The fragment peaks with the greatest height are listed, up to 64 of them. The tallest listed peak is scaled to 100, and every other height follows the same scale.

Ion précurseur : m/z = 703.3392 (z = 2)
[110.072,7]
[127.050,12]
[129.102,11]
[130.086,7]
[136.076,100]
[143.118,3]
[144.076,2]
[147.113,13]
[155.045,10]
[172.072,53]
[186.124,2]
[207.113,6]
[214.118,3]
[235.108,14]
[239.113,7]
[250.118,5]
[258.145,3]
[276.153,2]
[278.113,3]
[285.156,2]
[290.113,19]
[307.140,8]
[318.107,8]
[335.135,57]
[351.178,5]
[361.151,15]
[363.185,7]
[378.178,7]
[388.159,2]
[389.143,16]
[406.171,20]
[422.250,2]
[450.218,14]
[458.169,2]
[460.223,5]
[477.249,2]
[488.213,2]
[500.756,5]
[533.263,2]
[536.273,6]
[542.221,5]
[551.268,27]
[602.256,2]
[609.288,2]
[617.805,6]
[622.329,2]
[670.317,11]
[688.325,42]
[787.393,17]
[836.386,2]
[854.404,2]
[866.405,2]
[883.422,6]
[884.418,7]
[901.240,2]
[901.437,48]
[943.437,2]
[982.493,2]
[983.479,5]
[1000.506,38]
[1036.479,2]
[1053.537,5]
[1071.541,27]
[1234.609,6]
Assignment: GNYAVNVHTSSEK (prob. 0.99)
Modified residues: none
Cleavages seen: 11 of 12
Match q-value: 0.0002
From protein: Filamin-A (DPMN_032751, A0A9D4RKE0)
Position in protein: 224-236
Protein's organism: Dreissena polymorpha
Neutral mass: 1404.664 Da
Stretches of unproven order: G1-N2
Matched peaks:
ion	m/z
Imm-H	110.072
y1-H2O	129.102
y1-NH3	130.086
Imm-Y	136.076
a2	144.076
y1	147.113
b2-NH3	155.045
b2	172.072
internal VN-CO	186.124
internal YA-CO	207.113
internal VN	214.118
internal YA	235.108
internal HT	239.113
internal NY-CO	250.118
y2-H2O	258.145
y2	276.153
internal NY	278.113
internal AVN	285.156
a3	307.140
b3-NH3	318.107
b3	335.135
internal NVH	351.178
y3	363.185
a4	378.178
b4-H2O	388.159
b4-NH3	389.143
b4	406.171
y4	450.218
b5-NH3	488.213
y9++	500.756
y5-H2O	533.263
y10++	536.273
y5	551.268
b6-NH3	602.256
y11-NH3++	609.288
y11++	617.805
y6-H2O	670.317
y6	688.325
y7	787.393
y8-H2O	883.422
y8-NH3	884.418
y8	901.437
y9-H2O	982.493
y9-NH3	983.479
y9	1000.506
y10-H2O	1053.537
y10	1071.541
y11	1234.609

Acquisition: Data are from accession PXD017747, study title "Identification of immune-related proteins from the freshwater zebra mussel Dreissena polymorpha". The sample was obtained from Dreissena polymorpha. Proteolysis was carried out with trypsin. The data come from Q Exactive HF.